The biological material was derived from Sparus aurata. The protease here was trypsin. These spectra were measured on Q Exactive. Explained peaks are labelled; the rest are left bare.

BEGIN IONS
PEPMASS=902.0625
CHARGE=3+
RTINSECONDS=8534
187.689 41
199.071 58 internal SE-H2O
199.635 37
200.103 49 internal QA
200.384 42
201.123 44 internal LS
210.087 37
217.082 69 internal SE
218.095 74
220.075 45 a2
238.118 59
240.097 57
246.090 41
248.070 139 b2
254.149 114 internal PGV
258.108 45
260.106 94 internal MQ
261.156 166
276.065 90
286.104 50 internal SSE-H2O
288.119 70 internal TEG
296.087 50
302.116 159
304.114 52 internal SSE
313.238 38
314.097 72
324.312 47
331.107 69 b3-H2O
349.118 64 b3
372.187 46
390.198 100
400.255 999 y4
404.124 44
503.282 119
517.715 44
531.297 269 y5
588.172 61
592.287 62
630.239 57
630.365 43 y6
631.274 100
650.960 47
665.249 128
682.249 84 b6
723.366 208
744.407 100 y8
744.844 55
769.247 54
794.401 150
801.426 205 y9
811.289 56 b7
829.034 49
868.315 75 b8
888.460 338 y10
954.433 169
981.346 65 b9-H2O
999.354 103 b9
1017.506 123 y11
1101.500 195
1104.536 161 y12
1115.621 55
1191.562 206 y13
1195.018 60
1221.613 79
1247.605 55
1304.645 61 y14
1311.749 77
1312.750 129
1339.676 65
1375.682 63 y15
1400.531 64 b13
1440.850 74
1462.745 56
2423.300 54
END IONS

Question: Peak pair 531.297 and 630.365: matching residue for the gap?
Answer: A gap of 99.068 fits valine (V), residue mass 99.068.

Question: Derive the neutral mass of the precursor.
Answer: 2703.166 Da, which is the difference m/z − 1.00728 multiplied by 3.

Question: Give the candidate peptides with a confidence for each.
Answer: SC(+57.02)TEGFEGMMQAALSSESGGGVMPGVK [0.99]
Looks chimeric with: DC(+57.02)ENSYPGM(+15.99)ITDAMFC(+57.02)AGYLEGGK, charge 3, m/z 901.37; its peaks: y3 = 261.156; b2 = 276.065; y4 = 390.198; y5 = 503.282; y7 = 723.366; b6 = 769.247; y8 = 794.401; y9 = 954.433; y10 = 1101.500